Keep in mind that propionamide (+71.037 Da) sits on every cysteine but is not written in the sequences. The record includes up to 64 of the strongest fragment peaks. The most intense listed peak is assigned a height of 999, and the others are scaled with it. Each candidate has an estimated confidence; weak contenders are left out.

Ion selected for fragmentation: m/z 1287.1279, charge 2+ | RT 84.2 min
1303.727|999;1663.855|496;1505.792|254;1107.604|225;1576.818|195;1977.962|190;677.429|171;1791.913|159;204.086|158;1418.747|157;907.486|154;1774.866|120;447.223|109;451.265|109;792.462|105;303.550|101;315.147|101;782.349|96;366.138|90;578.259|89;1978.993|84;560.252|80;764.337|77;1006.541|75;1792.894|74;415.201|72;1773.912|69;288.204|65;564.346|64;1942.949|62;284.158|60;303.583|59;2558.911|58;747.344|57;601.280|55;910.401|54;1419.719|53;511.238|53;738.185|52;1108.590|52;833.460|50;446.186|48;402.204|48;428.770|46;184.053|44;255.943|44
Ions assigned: y2 at 288.204; y3 at 451.265; y4 at 564.346; y5 at 677.429; y6 at 792.462; y7 at 907.486; y8 at 1006.541; y9 at 1107.604; y11 at 1303.727; y12 at 1418.747; y13 at 1505.792; y14 at 1576.818; y15 at 1663.855; y16 at 1791.913; y17 at 1977.962; b6 at 782.349; b7 at 910.401; y16-18 at 1773.912; y16-17 at 1774.866; b4-18 at 447.223; b5-18 at 578.259; b6-18 at 764.337; internal-MWQ at 446.186
Top candidate: YSLTMWQSASDPVTVDDLLYIR, probability 0.99
PTMs: none
Molecular formula: C116H177N27O37S
Theoretical neutral mass: 2572.2519 Da
Intensity explained: 72%
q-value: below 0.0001
Species: Bos taurus

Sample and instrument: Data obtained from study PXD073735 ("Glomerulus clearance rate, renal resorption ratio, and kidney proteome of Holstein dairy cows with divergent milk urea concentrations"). The biological material was derived from Bos taurus. Conditions of this sample: strain: German Holstein; material: kidney cortex and medulla; medium: total mixed ration, 15% crude protein. Proteins were subjected to digestion with trypsin. Instrument | Q Exactive HF.